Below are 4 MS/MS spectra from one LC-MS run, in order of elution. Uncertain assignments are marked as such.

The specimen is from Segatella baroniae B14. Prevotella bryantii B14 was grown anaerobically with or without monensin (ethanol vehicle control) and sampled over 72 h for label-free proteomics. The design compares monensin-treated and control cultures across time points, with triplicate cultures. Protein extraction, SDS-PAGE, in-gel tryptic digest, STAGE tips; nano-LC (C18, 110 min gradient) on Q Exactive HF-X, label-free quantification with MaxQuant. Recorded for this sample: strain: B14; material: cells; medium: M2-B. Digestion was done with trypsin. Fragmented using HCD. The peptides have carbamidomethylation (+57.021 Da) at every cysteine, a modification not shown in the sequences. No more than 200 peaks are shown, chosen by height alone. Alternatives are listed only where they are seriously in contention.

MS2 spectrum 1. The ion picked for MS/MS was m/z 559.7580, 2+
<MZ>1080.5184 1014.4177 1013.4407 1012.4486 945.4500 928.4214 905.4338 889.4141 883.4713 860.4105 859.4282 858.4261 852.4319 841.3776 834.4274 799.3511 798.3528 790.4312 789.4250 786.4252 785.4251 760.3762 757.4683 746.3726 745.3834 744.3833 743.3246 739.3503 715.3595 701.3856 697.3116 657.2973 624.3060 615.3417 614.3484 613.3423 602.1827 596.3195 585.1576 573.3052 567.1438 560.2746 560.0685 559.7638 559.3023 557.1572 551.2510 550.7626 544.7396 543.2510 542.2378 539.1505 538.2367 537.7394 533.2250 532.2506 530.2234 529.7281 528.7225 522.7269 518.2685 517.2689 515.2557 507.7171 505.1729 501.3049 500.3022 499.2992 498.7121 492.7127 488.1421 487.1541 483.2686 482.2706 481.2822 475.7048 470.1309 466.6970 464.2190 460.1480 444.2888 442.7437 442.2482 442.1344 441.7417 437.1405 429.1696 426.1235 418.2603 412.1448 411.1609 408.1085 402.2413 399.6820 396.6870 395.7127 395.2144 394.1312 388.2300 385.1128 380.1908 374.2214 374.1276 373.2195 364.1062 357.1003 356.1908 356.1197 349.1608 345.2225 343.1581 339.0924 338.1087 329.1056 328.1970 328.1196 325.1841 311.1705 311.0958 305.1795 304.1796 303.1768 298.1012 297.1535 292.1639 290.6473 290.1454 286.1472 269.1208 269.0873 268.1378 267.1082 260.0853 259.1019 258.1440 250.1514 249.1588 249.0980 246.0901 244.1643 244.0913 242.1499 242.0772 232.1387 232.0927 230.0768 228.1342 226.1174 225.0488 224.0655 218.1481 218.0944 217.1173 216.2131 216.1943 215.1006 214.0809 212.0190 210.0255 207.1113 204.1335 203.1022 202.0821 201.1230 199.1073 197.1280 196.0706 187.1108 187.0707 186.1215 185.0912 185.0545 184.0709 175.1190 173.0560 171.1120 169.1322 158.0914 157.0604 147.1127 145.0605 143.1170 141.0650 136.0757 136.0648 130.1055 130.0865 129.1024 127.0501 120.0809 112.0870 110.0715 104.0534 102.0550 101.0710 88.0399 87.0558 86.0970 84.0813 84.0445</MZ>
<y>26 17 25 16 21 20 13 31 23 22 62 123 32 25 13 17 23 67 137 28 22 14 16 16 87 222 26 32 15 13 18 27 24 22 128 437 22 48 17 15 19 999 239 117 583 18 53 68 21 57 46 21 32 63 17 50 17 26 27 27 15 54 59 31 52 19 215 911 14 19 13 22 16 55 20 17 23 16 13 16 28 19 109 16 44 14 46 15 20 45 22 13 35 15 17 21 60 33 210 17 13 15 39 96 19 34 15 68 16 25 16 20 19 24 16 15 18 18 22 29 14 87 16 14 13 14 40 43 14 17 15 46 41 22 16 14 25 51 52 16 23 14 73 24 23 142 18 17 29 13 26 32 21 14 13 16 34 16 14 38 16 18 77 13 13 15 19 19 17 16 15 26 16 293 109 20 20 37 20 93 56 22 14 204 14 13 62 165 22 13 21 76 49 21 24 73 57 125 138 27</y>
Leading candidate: DGSNMNPVQR selected as M+1
Assignment confidence: 99%
Modified residues: none | Neutral mass: 1117.501 Da (M+1 peak)
Peak assignments: 84.0445 (immonium Q-NH3) | 87.0558 (immonium N) | 88.0399 (a1) | 101.0710 (immonium Q) | 104.0534 (immonium M) | 112.0870 (immonium R-NH3) | 145.0605 (a2) | 158.0914 (y1-NH3) | 169.1322 (internal PV-CO) | 173.0560 (b2) | 175.1190 (y1) | 184.0709 (internal SN-H2O) | 197.1280 (internal PV) | 202.0821 (internal SN) | 218.0944 (internal NM-CO) | 228.1342 (internal VQ) | 232.0927 (a3) | 242.0772 (b3-H2O) | 246.0901 (internal NM) | 259.1019 (internal GSN) | 260.0853 (b3) | 286.1472 (y2-NH3) | 303.1768 (y2) | 304.1796 (y2 M+1) | 311.1705 (internal NPV) | 356.1197 (b4-H2O) | 357.1003 (b4-NH3) | 374.1276 (b4) | 402.2413 (y3) | 482.2706 (y4-NH3) | 487.1541 (b5-H2O) | 488.1421 (b5-NH3) | 499.2992 (y4) | 500.3022 (y4 M+1) | 501.3049 (y4 M+2) | 505.1729 (b5) | 596.3195 (y5-NH3) | 602.1827 (b6-NH3) | 613.3423 (y5) | 614.3484 (y5 M+1) | 744.3833 (y6) | 745.3834 (y6 M+1) | 858.4261 (y7) | 859.4282 (y7 M+1) | 928.4214 (y8-NH3) | 945.4500 (y8)

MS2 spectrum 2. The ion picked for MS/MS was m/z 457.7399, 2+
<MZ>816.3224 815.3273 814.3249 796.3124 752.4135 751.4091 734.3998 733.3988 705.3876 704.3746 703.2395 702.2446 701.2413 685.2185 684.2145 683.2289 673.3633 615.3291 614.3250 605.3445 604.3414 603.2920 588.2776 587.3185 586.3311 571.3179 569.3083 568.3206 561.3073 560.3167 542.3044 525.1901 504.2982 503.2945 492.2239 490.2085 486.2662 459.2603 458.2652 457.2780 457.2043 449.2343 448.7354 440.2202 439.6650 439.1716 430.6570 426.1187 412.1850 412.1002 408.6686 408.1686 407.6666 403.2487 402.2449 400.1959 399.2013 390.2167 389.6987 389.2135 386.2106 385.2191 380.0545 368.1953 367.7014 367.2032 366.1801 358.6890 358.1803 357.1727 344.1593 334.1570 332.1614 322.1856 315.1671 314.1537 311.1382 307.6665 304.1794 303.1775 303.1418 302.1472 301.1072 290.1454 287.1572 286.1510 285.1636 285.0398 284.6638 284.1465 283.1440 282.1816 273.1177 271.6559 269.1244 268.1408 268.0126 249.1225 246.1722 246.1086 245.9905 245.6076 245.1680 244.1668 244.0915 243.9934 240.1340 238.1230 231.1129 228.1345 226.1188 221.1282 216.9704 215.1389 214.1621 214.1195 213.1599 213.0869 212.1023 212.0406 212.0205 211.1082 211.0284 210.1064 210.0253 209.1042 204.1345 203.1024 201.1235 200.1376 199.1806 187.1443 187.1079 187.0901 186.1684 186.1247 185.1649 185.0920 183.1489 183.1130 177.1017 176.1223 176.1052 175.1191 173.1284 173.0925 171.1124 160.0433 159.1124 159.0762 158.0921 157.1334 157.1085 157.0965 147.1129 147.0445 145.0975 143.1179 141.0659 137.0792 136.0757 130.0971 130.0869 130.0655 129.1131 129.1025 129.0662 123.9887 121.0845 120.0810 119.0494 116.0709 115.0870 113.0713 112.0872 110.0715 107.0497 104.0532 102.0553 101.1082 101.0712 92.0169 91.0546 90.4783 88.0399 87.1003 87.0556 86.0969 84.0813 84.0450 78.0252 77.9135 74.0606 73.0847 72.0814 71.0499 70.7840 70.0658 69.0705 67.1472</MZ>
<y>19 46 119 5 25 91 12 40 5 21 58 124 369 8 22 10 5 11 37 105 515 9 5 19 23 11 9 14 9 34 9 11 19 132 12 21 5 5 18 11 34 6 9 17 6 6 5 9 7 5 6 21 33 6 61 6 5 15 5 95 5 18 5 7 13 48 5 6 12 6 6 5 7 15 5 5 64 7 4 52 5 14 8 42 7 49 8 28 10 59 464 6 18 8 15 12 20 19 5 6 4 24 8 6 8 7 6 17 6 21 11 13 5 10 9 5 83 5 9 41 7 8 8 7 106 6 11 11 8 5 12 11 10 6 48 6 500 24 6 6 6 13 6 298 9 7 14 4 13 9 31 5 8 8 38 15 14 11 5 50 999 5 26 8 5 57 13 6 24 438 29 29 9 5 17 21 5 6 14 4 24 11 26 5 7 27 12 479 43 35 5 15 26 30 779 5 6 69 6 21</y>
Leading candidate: YFTTVQR
Assignment confidence: 99%
Modified residues: none | Neutral mass: 913.465 Da | Peptide ends: one end was not made by the enzyme
Peak assignments: 72.0814 (immonium V) | 73.0847 (immonium V M+1) | 74.0606 (immonium T) | 84.0450 (immonium Q-NH3) | 101.0712 (immonium Q) | 112.0872 (immonium R-NH3) | 120.0810 (immonium F) | 121.0845 (immonium F M+1) | 129.1131 (immonium R) | 136.0757 (immonium Y) | 137.0792 (immonium Y M+1) | 157.1085 (y1-H2O) | 158.0921 (y1-NH3) | 173.1284 (internal TV-CO) | 175.1191 (y1) | 176.1223 (y1 M+1) | 183.1130 (internal TV-H2O) | 185.0920 (internal TT-H2O) | 200.1376 (internal VQ-CO) | 201.1235 (internal TV) | 203.1024 (internal TT) | 221.1282 (internal FT-CO) | 228.1345 (internal VQ) | 231.1129 (internal FT-H2O) | 249.1225 (internal FT) | 283.1440 (a2) | 284.1465 (a2 M+1) | 286.1510 (y2-NH3) | 287.1572 (y2-NH3 M+1) | 303.1775 (y2) | 304.1794 (y2 M+1) | 311.1382 (b2) | 367.2032 (y6-H2O²⁺) | 367.7014 (y6-H2O²⁺ M+1) | 385.2191 (y3-NH3) | 402.2449 (y3) | 403.2487 (y3 M+1) | 412.1850 (b3) | 448.7354 (precursor-H2O²⁺) | 449.2343 (precursor-H2O²⁺ M+1) | 486.2662 (y4-NH3) | 503.2945 (y4) | 504.2982 (y4 M+1) | 586.3311 (y5-H2O) | 587.3185 (y5-NH3) | 604.3414 (y5) | 605.3445 (y5 M+1) | 733.3988 (y6-H2O) | 734.3998 (y6-H2O M+1) | 751.4091 (y6) | 752.4135 (y6 M+1)

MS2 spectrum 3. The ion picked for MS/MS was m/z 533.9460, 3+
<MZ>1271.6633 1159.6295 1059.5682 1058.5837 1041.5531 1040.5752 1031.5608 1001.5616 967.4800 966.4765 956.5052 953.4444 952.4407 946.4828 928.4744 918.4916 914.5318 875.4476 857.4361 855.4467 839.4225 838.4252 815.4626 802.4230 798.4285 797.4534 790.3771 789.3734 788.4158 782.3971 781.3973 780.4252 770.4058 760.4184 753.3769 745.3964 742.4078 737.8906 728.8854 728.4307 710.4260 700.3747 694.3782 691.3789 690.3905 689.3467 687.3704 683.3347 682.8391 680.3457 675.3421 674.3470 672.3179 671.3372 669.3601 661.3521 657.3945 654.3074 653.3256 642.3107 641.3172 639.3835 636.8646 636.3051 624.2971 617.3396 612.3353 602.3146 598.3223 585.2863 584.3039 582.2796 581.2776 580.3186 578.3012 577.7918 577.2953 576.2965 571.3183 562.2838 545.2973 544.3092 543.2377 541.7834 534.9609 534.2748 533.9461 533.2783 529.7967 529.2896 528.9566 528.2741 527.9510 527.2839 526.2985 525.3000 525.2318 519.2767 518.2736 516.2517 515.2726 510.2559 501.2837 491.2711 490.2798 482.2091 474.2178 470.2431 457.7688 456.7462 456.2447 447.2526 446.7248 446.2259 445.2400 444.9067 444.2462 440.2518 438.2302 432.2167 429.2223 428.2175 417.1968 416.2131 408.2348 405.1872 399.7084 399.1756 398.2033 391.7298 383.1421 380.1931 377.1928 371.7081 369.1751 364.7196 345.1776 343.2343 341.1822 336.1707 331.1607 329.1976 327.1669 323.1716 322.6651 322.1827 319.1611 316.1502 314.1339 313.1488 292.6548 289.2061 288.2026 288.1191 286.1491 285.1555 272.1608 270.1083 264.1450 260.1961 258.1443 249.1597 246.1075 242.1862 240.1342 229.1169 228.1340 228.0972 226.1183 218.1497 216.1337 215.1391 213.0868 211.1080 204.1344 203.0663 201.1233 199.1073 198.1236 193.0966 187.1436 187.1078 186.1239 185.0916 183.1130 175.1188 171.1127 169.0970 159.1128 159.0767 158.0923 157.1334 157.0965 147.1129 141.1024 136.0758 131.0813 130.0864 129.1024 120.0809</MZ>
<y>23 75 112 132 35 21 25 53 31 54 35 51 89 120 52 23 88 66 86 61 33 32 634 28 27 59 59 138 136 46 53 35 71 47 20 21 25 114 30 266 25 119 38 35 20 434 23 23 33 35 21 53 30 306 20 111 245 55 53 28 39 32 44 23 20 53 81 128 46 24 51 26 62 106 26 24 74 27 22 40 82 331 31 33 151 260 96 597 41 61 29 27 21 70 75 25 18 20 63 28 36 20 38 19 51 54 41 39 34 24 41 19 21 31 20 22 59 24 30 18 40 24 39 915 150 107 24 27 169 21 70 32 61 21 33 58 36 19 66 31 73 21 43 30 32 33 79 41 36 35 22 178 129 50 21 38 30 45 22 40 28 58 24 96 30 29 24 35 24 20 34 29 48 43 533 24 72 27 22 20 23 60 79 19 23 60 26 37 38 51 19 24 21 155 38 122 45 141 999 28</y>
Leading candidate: LD(-18.01)GHIVQGHVDQTAK
Assignment confidence: 40%
Neutral mass: 1598.816 Da
Peak assignments: 129.1024 (y1-H2O) | 130.0864 (y1-NH3) | 147.1129 (y1) | 183.1130 (a2) | 193.0966 (b2-H2O) | 201.1233 (y2-NH3) | 211.1080 (b2) | 218.1497 (y2) | 240.1342 (a3) | 322.6651 (y6-NH3²⁺) | 377.1928 (a4) | 399.7084 (y7²⁺) | 405.1872 (b4) | 428.2175 (y8²⁺) | 444.9067 (y12³⁺) | 445.2400 (y12³⁺ M+1) | 447.2526 (y4) | 470.2431 (b9²⁺) | 490.2798 (a5) | 518.2736 (b5) | 519.2767 (b5 M+1) | 527.9510 (precursor-H2O³⁺) | 528.2741 (precursor-NH3³⁺) | 533.9461 (precursor³⁺) | 541.7834 (y10²⁺) | 562.2838 (y5) | 577.2953 (b11²⁺) | 577.7918 (b11²⁺ M+1) | 598.3223 (y11²⁺) | 617.3396 (b6) | 641.3172 (b12²⁺) | 661.3521 (y6) | 682.8391 (b13-H2O²⁺) | 683.3347 (b13-H2O²⁺ M+1) | 745.3964 (b7) | 802.4230 (b8) | 966.4765 (y9-NH3) | 967.4800 (y9-NH3 M+1)

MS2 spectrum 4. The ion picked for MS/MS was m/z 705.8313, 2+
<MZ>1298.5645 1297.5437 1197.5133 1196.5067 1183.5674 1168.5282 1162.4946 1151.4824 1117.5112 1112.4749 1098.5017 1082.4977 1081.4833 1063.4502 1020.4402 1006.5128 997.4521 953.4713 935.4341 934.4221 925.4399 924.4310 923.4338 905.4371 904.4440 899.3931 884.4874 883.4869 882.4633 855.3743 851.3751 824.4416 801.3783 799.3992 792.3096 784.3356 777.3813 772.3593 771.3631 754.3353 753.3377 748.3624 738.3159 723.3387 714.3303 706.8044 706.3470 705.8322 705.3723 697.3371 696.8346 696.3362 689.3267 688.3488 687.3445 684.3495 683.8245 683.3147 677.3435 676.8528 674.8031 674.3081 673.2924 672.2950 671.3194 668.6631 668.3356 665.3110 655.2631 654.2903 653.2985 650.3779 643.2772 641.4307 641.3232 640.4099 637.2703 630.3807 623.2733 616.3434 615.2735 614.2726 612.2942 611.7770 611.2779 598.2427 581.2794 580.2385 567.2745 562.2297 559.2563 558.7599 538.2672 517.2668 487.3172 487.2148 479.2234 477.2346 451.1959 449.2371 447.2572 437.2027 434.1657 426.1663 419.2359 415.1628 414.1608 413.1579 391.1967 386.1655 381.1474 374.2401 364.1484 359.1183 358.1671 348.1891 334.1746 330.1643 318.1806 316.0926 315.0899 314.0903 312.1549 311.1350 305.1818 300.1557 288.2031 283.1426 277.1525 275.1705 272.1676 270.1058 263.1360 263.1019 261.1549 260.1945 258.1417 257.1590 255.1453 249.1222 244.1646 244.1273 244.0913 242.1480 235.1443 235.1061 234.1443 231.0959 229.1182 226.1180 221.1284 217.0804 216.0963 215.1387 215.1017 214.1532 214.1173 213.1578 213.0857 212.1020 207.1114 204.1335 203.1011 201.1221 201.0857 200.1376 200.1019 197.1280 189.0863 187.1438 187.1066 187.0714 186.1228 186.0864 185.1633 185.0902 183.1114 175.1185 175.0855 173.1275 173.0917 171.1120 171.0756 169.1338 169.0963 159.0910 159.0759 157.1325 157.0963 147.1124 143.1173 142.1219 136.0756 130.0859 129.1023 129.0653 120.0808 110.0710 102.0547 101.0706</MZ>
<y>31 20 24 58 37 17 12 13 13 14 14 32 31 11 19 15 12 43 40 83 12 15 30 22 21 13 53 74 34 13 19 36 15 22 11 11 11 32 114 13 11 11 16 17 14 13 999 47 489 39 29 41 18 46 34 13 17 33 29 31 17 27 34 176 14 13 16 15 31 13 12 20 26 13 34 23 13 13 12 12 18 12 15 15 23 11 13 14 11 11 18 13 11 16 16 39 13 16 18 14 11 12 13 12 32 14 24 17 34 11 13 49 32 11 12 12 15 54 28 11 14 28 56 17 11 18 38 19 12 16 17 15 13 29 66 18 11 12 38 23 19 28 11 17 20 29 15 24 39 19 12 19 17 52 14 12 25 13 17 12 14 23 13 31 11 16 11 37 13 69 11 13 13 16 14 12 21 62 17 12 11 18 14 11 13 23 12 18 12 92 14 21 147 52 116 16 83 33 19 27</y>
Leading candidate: LTDFYVGQEN(-17.03)NK
Assignment confidence: 40%
Lower-ranked matches: LTDFYVGQENN(-17.03)K 30%
Neutral mass: 1409.648 Da
Peak assignments under the best match: 101.0706 (immonium Q) | 102.0547 (immonium E) | 120.0808 (immonium F) | 129.1023 (y1-H2O) | 130.0859 (y1-NH3) | 136.0756 (immonium Y) | 147.1124 (y1) | 187.1438 (a2) | 197.1280 (b2-H2O) | 215.1387 (b2) | 244.1273 (y2-NH3) | 261.1549 (y2) | 312.1549 (b3-H2O) | 330.1643 (b3) | 358.1671 (y3) | 364.1484 (internal TDF) | 426.1663 (internal DFY) | 449.2371 (a4) | 477.2346 (b4) | 487.2148 (y4) | 598.2427 (y5-NH3) | 615.2735 (y5) | 654.2903 (y6-H2O) | 655.2631 (y6-NH3) | 672.2950 (y6) | 673.2924 (y6 M+1) | 705.8322 (precursor²⁺) | 753.3377 (y7-H2O) | 754.3353 (y7-NH3) | 771.3631 (y7) | 772.3593 (y7 M+1) | 934.4221 (y8) | 1081.4833 (y9) | 1196.5067 (y10) | 1197.5133 (y10 M+1) | 1297.5437 (y11)